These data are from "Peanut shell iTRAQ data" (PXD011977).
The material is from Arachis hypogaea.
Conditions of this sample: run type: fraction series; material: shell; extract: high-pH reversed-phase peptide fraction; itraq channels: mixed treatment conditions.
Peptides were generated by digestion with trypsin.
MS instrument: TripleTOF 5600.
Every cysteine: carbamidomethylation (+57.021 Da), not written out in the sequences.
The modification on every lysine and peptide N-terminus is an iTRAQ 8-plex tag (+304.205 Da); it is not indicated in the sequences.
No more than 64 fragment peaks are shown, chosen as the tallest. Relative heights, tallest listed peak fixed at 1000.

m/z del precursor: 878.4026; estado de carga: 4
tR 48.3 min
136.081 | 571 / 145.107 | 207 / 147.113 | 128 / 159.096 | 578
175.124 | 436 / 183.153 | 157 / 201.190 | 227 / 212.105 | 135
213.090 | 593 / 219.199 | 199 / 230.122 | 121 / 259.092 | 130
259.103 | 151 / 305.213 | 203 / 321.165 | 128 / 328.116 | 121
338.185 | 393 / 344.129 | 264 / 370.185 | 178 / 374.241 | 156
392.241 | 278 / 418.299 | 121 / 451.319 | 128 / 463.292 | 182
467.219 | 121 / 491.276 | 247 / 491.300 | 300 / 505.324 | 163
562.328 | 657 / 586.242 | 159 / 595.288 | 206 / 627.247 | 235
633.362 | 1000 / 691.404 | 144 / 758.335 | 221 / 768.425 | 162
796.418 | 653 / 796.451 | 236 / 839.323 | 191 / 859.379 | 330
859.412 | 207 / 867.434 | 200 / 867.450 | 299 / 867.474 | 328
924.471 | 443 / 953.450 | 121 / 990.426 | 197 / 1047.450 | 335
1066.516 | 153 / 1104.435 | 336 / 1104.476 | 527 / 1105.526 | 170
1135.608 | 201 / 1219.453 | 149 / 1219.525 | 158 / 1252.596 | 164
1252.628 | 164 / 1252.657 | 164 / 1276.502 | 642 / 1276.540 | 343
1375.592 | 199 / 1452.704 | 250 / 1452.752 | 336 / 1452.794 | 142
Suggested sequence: WAAYAGPGGWNDPDMLEVGN[+0.9840]GGMTYQEYR (98%)
Mods: deamidation on N20
Formula: C149[13C]7H220N39[15N]O49S2
Monoisotopic mass: 3509.5599 Da
Intensity explained: 44%
Cleavages seen: 17 of 28
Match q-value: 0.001
Neutral mass: 3509.581 Da
Order not shown by the fragments: P7-E17, Y28-R29
Fragment assignments:
136.081 | 571 ? / 145.107 | 207 ? / 147.113 | 128 ? / 159.096 | 578 ?
175.124 | 436 ? / 183.153 | 157 ? / 201.190 | 227 ? / 212.105 | 135 ?
213.090 | 593 ? / 219.199 | 199 ? / 230.122 | 121 ? / 259.092 | 130 ?
259.103 | 151 ? / 305.213 | 203 whole tag / 321.165 | 128 ? / 328.116 | 121 int. DPD
338.185 | 393 y2 / 344.129 | 264 int. PDM / 370.185 | 178 ? / 374.241 | 156 ?
392.241 | 278 ? / 418.299 | 121 ? / 451.319 | 128 ? / 463.292 | 182 a1
467.219 | 121 y3 / 491.276 | 247 ? / 491.300 | 300 b1 / 505.324 | 163 ?
562.328 | 657 b2 / 586.242 | 159 ? / 595.288 | 206 y4 / 627.247 | 235 int. PGGWND
633.362 | 1000 b3 / 691.404 | 144 ? / 758.335 | 221 y5 / 768.425 | 162 ?
796.418 | 653 b4 / 796.451 | 236 ? / 839.323 | 191 ? / 859.379 | 330 y6
859.412 | 207 ? / 867.434 | 200 ? / 867.450 | 299 ? / 867.474 | 328 b5
924.471 | 443 b6 / 953.450 | 121 ? / 990.426 | 197 y7 / 1047.450 | 335 y8
1066.516 | 153 ? / 1104.435 | 336 ? / 1104.476 | 527 y9 / 1105.526 | 170 ?
1135.608 | 201 ? / 1219.453 | 149 ? / 1219.525 | 158 y10 / 1252.596 | 164 ?
1252.628 | 164 ? / 1252.657 | 164 ? / 1276.502 | 642 ? / 1276.540 | 343 y11
1375.592 | 199 y12 / 1452.704 | 250 ? / 1452.752 | 336 ? / 1452.794 | 142 ?